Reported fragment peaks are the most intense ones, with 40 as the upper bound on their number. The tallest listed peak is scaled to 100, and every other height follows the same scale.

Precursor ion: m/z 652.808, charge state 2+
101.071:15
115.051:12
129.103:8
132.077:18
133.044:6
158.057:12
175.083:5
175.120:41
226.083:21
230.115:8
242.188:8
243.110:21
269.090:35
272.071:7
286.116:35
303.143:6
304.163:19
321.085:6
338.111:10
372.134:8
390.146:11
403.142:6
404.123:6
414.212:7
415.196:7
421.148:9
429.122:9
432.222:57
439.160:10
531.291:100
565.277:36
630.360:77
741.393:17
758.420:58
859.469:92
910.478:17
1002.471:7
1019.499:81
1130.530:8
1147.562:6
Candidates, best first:
* (carb)-NQC(cam)TQVVQER: near certain
Modified residues: carbamylation on the N-terminus and carbamidomethylation on C3
Molecular formula: C50H85N19O20S
Explained intensity: 82%
Bond coverage: 9 of 9
Taxon: Homo sapiens
Order not shown by the fragments: none
Marked peaks: 175.120 = y1 | 304.163 = y2 | 432.222 = y3 | 531.291 = y4 | 630.360 = y5 | 758.420 = y6 | 859.469 = y7 | 1019.499 = y8 | 1147.562 = y9 | 158.057 = b1 | 286.116 = b2 | 414.212 = y3-H2O | 415.196 = y3-NH3 | 741.393 = y6-NH3 | 1002.471 = y8-NH3 | 1130.530 = y9-NH3 | 565.277 = y9-H2O++ | 269.090 = b2-NH3 | 429.122 = b3-NH3 | 230.115 = internal TQ | 372.134 = internal QC(cam)T-H2O | 390.146 = internal QC(cam)T | 101.071 = immonium Q | 133.044 = immonium C(cam)

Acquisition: Sample organism: Homo sapiens. Recorded for this sample: clinical group: histologically normal; time: adult; material: heart; extract: basic reversed-phase peptide fractionation; method: basic reversed-phase fractionation, LTQ Orbitrap Velos; fraction: 15. The digesting enzyme was trypsin. Fragmentation: HCD.